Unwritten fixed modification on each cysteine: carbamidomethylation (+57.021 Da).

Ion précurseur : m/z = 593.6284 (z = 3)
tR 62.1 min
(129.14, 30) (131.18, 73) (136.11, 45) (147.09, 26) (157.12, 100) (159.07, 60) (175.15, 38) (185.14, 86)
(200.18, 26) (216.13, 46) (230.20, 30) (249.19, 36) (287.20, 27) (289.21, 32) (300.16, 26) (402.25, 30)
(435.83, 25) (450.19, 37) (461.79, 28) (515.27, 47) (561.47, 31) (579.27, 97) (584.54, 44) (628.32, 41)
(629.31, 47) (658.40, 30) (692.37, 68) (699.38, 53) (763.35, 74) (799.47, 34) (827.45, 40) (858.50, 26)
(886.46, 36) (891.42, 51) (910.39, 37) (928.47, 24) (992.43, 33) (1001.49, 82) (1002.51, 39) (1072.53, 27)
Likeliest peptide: SAGATTANITQAIEQM(+15.99)R (99%)
Mods: oxidation on M16
Elemental formula: C71H123N23O28S
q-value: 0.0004
Neutral mass: 1777.863 Da
Labelled peaks: 131.18 is a2; 157.12 is y1-H2O; 159.07 is b2; 175.15 is y1; 216.13 is b3; 287.20 is b4; 435.83 is b10-H2O++; 450.19 is y3; 579.27 is y4; 692.37 is y5; 763.35 is y6; 891.42 is y7; 992.43 is y8

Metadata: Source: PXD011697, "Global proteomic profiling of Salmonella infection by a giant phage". The analysed material came from Salmonella phage SPN3US. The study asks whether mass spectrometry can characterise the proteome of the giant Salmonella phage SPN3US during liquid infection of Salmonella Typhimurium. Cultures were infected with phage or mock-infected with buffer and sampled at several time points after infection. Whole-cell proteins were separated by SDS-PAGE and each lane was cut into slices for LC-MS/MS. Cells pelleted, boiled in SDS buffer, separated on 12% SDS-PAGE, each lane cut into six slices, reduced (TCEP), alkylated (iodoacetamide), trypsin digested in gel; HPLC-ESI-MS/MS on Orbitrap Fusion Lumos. Sample details: material: cells; medium: M9CA medium with glucose. Digest: trypsin. Acquired on Orbitrap Fusion Lumos. Low-resolution MS/MS; allow 0.5 m/z on fragment masses.